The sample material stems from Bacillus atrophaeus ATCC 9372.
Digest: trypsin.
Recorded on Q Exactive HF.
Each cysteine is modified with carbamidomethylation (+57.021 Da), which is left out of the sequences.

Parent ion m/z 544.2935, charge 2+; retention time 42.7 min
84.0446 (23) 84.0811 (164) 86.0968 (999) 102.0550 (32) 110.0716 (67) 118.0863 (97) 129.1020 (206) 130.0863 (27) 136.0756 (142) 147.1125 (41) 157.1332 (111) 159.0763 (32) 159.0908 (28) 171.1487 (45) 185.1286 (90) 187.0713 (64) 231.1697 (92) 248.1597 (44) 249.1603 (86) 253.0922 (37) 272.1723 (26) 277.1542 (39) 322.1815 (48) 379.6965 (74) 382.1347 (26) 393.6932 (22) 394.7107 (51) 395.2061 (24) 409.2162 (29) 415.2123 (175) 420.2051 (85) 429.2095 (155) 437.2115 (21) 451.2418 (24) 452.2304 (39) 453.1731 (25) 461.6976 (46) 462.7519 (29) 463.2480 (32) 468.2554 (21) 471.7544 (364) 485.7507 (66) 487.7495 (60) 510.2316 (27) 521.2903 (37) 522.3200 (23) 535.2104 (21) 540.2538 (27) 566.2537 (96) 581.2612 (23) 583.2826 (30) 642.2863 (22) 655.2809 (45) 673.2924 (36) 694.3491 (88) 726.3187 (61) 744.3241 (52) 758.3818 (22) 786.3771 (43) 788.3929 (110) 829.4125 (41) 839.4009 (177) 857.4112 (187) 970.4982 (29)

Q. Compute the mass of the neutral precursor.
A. 1086.572 Da, from (m/z − 1.00728) × 2.

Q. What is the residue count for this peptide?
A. It contains 9 residues.

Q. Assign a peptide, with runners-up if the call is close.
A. IADHEKYIV
How sure: 0.99

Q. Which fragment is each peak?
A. 118.09 [y1], 231.17 [y2], 452.23 [y7^2], 487.75 [y8^2], 185.13 [b2], 437.21 [b4], 566.25 [b5], 694.35 [b6], 857.41 [b7], 429.21 [b7^2], 970.50 [b8], 485.75 [b8^2], 839.40 [b7-18], 420.21 [b7-18^2], 157.13 [a2], 409.22 [a4], 829.41 [a7], 159.08 [AD-28 internal], 187.07 [AD internal], 249.16 [YI-28 internal], 253.09 [DH internal], 277.15 [YI internal], 382.13 [DHE internal], 453.17 [ADHE internal], 510.23 [DHEK internal], 84.04 [E-18 immonium], 84.08 [K-17 immonium], 86.10 [L/I immonium], 102.06 [E immonium], 110.07 [H immonium], 136.08 [Y immonium]

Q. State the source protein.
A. Acyl-CoA dehydrogenase (BATR1942_02810, A0ABM5LUK9), residues 563 to 571.

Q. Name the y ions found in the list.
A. y1, y2, y7 and y8.